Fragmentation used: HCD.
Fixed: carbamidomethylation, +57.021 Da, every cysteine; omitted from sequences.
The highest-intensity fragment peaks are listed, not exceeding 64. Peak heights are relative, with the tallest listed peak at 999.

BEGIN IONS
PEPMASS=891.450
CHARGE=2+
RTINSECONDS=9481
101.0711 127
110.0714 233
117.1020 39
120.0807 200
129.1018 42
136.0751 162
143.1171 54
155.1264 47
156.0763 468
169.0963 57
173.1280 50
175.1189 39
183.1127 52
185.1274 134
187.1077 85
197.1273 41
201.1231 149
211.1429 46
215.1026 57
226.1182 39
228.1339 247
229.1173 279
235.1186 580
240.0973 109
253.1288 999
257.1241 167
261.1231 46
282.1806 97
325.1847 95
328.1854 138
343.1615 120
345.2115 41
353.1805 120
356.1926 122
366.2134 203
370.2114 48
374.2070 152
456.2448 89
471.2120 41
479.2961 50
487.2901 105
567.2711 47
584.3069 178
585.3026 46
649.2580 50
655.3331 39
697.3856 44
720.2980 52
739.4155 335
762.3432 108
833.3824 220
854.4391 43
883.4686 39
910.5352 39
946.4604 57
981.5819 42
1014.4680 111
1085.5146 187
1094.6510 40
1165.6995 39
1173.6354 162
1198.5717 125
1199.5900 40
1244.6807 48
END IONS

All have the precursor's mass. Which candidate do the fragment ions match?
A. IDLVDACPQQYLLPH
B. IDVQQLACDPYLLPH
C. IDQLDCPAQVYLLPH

B; IDVQQLACDPYLLPH.

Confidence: 0.99
Marked peaks: 156.0763 y1, 253.1288 y2, 366.2134 y3, 479.2961 y4, 739.4155 y6, 854.4391 y7, 1014.4680 y8, 1085.5146 y9, 229.1173 b2, 328.1854 b3, 456.2448 b4, 584.3069 b5, 697.3856 b6, 235.1186 y2-H2O, 567.2711 b5-NH3, 201.1231 a2, 185.1274 internal-LA, 187.1077 internal-DV-CO, 211.1429 internal-LP, 215.1026 internal-DV, 228.1339 internal-VQ, 257.1241 internal-QQ, 261.1231 internal-PY, 343.1615 internal-DVQ, 356.1926 internal-VQQ, 374.2070 internal-PYL, 487.2901 internal-PYLL, 101.0711 Imm-Q, 110.0714 Imm-H, 136.0751 Imm-Y